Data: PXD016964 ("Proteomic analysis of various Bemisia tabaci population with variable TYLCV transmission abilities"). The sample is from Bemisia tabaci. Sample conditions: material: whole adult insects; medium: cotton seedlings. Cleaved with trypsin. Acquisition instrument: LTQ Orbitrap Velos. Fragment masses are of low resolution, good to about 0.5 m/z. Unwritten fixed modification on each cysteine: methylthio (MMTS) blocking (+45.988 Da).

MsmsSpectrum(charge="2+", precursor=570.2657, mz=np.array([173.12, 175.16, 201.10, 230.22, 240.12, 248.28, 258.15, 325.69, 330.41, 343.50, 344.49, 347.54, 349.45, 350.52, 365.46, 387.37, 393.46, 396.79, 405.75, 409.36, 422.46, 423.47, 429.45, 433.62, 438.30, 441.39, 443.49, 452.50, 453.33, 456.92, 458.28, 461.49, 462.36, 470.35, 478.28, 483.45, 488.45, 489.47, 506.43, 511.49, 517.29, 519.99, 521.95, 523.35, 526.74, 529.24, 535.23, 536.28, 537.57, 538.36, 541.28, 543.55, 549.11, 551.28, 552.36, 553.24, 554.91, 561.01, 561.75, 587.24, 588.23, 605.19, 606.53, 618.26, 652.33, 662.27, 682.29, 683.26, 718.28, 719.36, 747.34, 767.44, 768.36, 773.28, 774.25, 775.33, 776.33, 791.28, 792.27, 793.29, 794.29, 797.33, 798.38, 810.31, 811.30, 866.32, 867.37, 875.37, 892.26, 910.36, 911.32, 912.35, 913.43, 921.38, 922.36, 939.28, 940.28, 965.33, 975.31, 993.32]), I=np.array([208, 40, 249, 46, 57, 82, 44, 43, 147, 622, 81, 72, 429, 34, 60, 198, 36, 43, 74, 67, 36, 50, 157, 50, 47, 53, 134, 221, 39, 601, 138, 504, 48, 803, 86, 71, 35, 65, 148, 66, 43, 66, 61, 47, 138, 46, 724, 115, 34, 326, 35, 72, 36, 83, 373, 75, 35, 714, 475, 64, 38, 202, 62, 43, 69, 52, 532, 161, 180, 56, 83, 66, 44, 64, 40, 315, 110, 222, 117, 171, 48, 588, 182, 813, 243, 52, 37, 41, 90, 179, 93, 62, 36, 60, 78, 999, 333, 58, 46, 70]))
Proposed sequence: SLEQM(ox)GETTK (very high)
Monoisotopic mass: 1138.5176 Da | From protein: SP14.73 (BEMITA_LOCUS4803, A0A7S5LK75) | Protein positions: 33-42 | Neutral mass: 1138.517 Da | Order taken from the database: none
Matched peaks: 173.12 (a2); 201.10 (b2); 458.28 (b4); 470.35 (y8++); 478.28 (y4); 517.29 (y5-H2O); 526.74 (y9++); 535.23 (y5); 536.28 (y5 13C); 561.01 (precursor-H2O++); 587.24 (b5-H2O); 605.19 (b5); 662.27 (b6); 682.29 (y6); 683.26 (y6 13C); 773.28 (b7-H2O); 791.28 (b7); 792.27 (b7 13C); 793.29 (y7-NH3); 794.29 (y7-NH3 13C); 810.31 (y7); 811.30 (y7 13C); 875.37 (b8-NH3); 892.26 (b8); 921.38 (y8-H2O); 922.36 (y8-NH3); 939.28 (y8); 940.28 (y8 13C); 975.31 (b9-H2O); 993.32 (b9)